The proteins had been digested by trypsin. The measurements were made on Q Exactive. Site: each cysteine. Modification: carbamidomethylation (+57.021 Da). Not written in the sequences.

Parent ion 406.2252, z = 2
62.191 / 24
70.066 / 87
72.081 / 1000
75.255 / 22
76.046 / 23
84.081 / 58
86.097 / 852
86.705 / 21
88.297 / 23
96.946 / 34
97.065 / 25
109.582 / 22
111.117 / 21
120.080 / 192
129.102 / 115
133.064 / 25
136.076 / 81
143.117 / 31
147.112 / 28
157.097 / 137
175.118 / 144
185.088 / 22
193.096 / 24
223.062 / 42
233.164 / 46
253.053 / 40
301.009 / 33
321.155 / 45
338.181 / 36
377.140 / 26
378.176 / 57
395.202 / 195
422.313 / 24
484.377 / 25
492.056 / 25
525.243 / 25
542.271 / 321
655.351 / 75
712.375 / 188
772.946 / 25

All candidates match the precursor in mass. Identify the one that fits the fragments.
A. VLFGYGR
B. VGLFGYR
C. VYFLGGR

Result: B, VGLFGYR. b and y ions that find a matching peak: 3 for A, 7 for B and 2 for C.

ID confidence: confident, 99%
Annotated peaks:
ion	m/z
Imm-V	72.081
Imm-L/I	86.097
Imm-F	120.080
a2+	129.102
Imm-Y	136.076
b2+	157.097
y1+	175.118
y2-NH3+	321.155
y2+	338.181
y3-NH3+	378.176
y3+	395.202
y4-NH3+	525.243
y4+	542.271
y5+	655.351
y6+	712.375